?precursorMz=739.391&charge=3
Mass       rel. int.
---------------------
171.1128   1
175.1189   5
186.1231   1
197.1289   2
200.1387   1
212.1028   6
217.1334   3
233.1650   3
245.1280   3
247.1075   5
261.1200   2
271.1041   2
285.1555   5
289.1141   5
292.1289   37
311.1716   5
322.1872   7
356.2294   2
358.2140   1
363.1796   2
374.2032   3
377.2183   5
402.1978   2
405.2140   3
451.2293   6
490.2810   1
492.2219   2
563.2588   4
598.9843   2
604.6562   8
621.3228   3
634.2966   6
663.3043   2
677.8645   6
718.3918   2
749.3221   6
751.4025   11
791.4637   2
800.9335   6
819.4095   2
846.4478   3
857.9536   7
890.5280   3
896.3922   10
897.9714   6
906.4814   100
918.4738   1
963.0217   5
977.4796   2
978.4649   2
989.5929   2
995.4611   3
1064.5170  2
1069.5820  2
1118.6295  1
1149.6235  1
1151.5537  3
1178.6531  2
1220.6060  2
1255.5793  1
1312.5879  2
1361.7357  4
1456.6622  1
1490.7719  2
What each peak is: 175.1189 [y1]; 212.1028 [internal PN]; 292.1289 [b3]; 311.1716 [internal PNV]; 322.1872 [y2]; 358.2140 [internal FIP]; 377.2183 [a4]; 405.2140 [b4]; 451.2293 [y3]; 621.3228 [y10^2]; 663.3043 [y5]; 677.8645 [y11^2]; 751.4025 [y12^2]; 800.9335 [y13^2]; 819.4095 [y6]; 857.9536 [y14^2]; 897.9714 [y15-NH3^2]; 906.4814 [y15^2]; 963.0217 [y16^2]
What it could be: {"SGFIPNVFLTLAHRPDEFR": 0.99}
Molecular formula: C103H154N28O27 | Theoretical neutral mass: 2215.1538 Da | Cleavages seen: 12 of 18 | Observed mass: 2215.151 Da | Order not fixed by the main ion series: S1-F3, T10-H13, P15-D16

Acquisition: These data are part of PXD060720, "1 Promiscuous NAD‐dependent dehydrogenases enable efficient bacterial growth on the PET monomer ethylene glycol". Sample origin: Paracoccus denitrificans SD1. The protease here was trypsin. For these measurements the instrument was Orbitrap Exploris 480 and fragmentation was done by HCD.